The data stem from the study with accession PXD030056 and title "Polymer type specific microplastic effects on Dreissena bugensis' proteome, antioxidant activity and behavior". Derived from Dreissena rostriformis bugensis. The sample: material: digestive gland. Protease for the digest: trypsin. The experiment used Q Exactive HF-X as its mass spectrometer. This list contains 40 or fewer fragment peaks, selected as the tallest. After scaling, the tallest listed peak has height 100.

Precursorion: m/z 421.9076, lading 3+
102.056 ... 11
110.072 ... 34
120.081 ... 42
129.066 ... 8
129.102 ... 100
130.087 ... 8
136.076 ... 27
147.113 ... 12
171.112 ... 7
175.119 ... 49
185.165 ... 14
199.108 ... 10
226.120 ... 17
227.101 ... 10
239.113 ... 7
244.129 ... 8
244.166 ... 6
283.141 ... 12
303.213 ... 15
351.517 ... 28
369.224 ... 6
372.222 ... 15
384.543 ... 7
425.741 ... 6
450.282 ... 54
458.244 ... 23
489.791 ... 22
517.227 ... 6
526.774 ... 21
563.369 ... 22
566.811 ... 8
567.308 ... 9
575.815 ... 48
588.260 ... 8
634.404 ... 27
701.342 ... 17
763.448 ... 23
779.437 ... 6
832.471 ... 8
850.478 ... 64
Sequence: IGDKSEAIFKR
Probability correct: 0.99
Also possible: none
Mods: none; Theoretical neutral mass: 1262.6983 Da; Precursor mass error: +2.1 ppm; Matched intensity: 54%; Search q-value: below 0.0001; From protein: Ornithine aminotransferase (DPMN_067559, A0A9D3YVH1); Residues: 31-41; Order not shown by the fragments: none
Interpreted peaks: 102.056 immonium E | 120.081 immonium F | 171.112 b2 | 175.119 y1 | 199.108 b4-NH3^2+ | 244.129 internal-DK | 303.213 y2 | 425.741 y7^2+ | 450.282 y3 | 489.791 y8^2+ | 563.369 y4 | 566.811 y10-H2O^2+ | 567.308 y10-H2O^2+ iso1 | 575.815 y10^2+ | 634.404 y5 | 701.342 b7 | 763.448 y6 | 832.471 y7-H2O | 850.478 y7